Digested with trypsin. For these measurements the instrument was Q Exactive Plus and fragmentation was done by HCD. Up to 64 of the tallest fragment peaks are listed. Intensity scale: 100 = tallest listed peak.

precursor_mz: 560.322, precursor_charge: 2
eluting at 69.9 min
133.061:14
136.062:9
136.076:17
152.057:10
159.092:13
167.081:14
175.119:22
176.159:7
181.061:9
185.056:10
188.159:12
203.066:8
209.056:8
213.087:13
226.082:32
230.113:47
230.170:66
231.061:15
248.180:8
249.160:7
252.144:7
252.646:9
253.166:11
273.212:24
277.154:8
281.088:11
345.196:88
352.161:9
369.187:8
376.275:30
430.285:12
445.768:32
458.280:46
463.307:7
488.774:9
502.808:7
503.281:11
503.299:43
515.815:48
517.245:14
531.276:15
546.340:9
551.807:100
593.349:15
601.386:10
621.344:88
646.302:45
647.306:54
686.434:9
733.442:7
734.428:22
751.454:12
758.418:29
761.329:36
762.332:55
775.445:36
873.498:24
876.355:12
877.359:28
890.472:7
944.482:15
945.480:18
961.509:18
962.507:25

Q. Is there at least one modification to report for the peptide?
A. Yes. The peptide carries the following: a TMT 6/10/11-plex tag on the N-terminus.

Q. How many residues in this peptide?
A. Peptide length = 7 residues.

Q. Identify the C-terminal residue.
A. Asparagine (N).

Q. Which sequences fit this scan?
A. [TMT6plex]-DLYIRPN - 0.99

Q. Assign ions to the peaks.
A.
  133.06 y1
  136.08 Imm-Y
  213.09 y2-17
  230.11 y2
  230.17 whole tag
  249.16 LY-28 internal
  277.15 LY internal
  345.20 b1
  369.19 y3-17
  430.29 a2
  445.77 b5^2
  458.28 b2
  546.34 LYIR internal
  551.81 p-17^2
  593.35 a3
  621.34 b3
  734.43 b4
  758.42 y6-17
  775.45 y6
  873.50 b5-17

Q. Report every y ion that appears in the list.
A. y1, y2 and y6.

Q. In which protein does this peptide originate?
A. FACT complex subunit SPT16 (SUPT16H, Q9Y5B9), residues 664 to 670.

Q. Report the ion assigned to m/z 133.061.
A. m/z 133.061 is identified as y1, representing the last residue (N), charge 1+.